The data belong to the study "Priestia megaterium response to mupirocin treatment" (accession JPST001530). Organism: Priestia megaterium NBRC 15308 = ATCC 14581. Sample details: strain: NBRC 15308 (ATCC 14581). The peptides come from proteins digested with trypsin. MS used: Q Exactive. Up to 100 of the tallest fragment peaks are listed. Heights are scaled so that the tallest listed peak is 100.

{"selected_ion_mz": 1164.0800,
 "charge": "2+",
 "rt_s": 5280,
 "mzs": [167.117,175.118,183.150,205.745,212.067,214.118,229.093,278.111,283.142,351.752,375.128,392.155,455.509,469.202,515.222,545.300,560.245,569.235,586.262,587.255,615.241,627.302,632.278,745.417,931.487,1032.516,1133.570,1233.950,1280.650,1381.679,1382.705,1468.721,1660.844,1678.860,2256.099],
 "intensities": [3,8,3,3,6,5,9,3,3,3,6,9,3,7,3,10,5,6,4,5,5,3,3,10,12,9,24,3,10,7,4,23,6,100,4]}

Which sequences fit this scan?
{"ASVNNYPLSTFTTGETVQLER": "99%"}

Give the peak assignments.
y1	175.118
y4	545.300
y6	745.417
y8	931.487
y9	1032.516
y10	1133.570
y11	1280.650
y12	1381.679
y13	1468.721
y15	1678.860
y20	2256.099
y15-18	1660.844
b5-17	469.202
int(VN)	214.118
int(NN)	229.093
int(NY)	278.111
int(NNY)	392.155

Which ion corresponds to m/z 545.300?
You are looking at y4 at m/z 545.300, which corresponds to the last 4 residues (QLER), charge 1+.

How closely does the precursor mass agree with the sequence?
The theoretical value, m/z 1164.0793, yields a relative error of +0.6 ppm.

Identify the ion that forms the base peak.
Identity of m/z 1678.860: y15 - the last 15 residues (PLSTFTTGETVQLER), charge 1+.

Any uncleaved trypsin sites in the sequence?
Zero missed sites.